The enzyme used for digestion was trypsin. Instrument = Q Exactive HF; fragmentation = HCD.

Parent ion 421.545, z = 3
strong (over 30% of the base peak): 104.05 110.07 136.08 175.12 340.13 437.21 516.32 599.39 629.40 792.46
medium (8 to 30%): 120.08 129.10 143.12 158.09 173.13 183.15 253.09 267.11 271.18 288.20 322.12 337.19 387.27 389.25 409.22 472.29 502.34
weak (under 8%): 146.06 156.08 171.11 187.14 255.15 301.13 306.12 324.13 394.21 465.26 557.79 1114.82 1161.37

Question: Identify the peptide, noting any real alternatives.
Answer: MSDHYLEVLR (0.99)

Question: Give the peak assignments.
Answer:
imm(M) 104.05
imm(H) 110.07
imm(Y) 136.08
y1-NH3 158.09
y1 175.12
int. DH 253.09
y2-NH3 271.18
y2 288.20
int. HY 301.13
int. SDH-H2O 322.12
int. SDH 340.13
y3 387.27
y7²⁺ 465.26
y4 516.32
y5 629.40
y6 792.46

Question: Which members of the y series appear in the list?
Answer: y1, y2, y3, y4, y5, y6 and y7.

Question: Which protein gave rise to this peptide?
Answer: Kelch repeat and BTB domain-containing protein 11 (KBTBD11, O94819), residues 259 to 268.